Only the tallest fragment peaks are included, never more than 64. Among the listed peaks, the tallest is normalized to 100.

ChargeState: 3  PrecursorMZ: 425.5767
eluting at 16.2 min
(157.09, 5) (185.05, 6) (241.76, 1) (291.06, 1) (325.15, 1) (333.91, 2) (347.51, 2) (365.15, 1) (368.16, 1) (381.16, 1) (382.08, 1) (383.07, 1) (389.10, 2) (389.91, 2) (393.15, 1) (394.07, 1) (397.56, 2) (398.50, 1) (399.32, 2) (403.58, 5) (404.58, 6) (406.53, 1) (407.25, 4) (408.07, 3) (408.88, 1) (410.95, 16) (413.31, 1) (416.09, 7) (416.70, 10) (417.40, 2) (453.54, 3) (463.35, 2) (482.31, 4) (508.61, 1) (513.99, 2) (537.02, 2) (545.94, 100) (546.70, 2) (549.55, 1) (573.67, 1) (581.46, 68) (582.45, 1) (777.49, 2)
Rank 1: IAGQKPVVTM(ox)SK
Certainty: 0.99
Formula: C55H99N15O17S | Calculated monoisotopic mass: 1273.7064 Da | Mass error: +1.5 ppm | Share of listed intensity explained: 67% | Cleavages seen: 3 of 11 | Precursor neutral mass: 1273.708 Da | Order taken from the database: I1-A2, G3-Q4, K5-V8, T9-K12
Peak labels: a2+ = 157.09, b2+ = 185.05, b8++ = 397.56, y8++ = 453.54, y4+ = 482.31, y10-H2O++ = 537.02, y10++ = 545.94, y5+ or y11++ = 581.46

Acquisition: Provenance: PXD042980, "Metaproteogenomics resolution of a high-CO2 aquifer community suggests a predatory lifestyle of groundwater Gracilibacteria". Protease for the digest: trypsin. Instrument and fragmentation method: LTQ Orbitrap Elite, CID. Expect fragment mass errors of up to 0.5 m/z.